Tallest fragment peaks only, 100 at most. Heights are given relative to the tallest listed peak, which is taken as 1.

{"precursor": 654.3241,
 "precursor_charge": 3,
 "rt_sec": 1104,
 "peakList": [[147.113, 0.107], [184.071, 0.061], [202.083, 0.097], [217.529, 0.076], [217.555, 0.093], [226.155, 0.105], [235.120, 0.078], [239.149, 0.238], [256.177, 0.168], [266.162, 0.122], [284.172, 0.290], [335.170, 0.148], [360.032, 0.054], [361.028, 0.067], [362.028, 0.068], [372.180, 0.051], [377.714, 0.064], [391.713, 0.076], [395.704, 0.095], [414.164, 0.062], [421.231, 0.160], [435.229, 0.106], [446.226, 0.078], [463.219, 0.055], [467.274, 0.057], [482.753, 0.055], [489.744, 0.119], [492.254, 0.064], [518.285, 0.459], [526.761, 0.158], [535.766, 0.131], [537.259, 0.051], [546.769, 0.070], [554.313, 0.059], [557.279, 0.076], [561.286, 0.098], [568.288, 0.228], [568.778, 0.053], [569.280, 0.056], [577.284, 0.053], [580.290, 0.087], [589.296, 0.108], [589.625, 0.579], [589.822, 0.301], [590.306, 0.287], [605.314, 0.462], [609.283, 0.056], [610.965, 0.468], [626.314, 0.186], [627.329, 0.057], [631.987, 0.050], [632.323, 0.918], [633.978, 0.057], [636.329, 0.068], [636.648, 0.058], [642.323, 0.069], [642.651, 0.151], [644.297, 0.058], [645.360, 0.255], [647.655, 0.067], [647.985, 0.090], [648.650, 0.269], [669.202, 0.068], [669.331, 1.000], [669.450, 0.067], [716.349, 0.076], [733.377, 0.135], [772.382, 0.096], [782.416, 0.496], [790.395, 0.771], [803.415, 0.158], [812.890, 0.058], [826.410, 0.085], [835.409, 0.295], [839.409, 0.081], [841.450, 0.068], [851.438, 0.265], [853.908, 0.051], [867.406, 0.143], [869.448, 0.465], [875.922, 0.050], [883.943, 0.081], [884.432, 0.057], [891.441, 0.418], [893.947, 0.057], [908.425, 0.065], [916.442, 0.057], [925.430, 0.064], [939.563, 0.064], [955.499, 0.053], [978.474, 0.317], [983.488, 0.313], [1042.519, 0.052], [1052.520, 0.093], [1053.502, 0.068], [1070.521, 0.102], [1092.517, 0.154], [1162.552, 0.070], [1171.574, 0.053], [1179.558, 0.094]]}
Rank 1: VRPNSDLSNSTGQSPHHK, confident
Formula: C80H129N29O29 | Calculated monoisotopic mass: 1959.9511 Da | Mass error: -0.3 ppm | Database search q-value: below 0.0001 | Protein match: MAP/microtubule affinity-regulating kinase 3 (Mark3, Q03141) | Protein positions: 387-404 | Residues whose order the peaks leave open: V1-R2, P3-N4
Explained peaks:
* 147.11 = y1
* 284.17 = y2
* 421.23 = y3
* 518.29 = y4
* 605.31 = y5
* 733.38 = y6
* 790.40 = y7
* 395.70 = y7++
* 891.44 = y8
* 446.23 = y8++
* 978.47 = y9
* 489.74 = y9++
* 1092.52 = y10
* 546.77 = y10++
* 1179.56 = y11
* 256.18 = b2
* 467.27 = b4
* 554.31 = b5
* 669.33 = b6
* 335.17 = b6++
* 782.42 = b7
* 391.71 = b7++
* 869.45 = b8
* 435.23 = b8++
* 983.49 = b9
* 492.25 = b9++
* 1070.52 = b10
* 535.77 = b10++
* 1171.57 = b11
* 839.41 = b16++
* 266.16 = y2-H2O
* 716.35 = y6-NH3
* 772.38 = y7-H2O
* 239.15 = b2-NH3
* 851.44 = b8-H2O
* 1052.52 = b10-H2O
* 1053.50 = b10-NH3
* 526.76 = b10-H2O++
* 577.28 = b11-H2O++
* 841.45 = a8
* 955.50 = a9
* 648.65 = precursor-NH3+++
* 184.07 = int. NS-H2O
* 202.08 = int. NS
* 235.12 = int. PH
* 372.18 = int. PHH
* 414.16 = int. PNSD

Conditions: The sample was obtained from Mus musculus. NP40 lysis; anti-ARAF immunoprecipitation with protein-A magnetic beads; on-bead trypsin/LysC digestion; C18 StageTip desalting; nanoLC on a 50 cm C18 column; Q Exactive HF-X, data-dependent top-20 HCD, label-free. Experimental condition: strain: NRAS-mutated mouse melanoma cells; material: cultured melanoma cells; medium: HAM F-12 with 10% fetal bovine serum; extract: anti-ARAF immunoprecipitation, on-bead tryptic digest. The digest was prepared with trypsin. Recorded with HCD fragmentation (instrument: Q Exactive HF-X).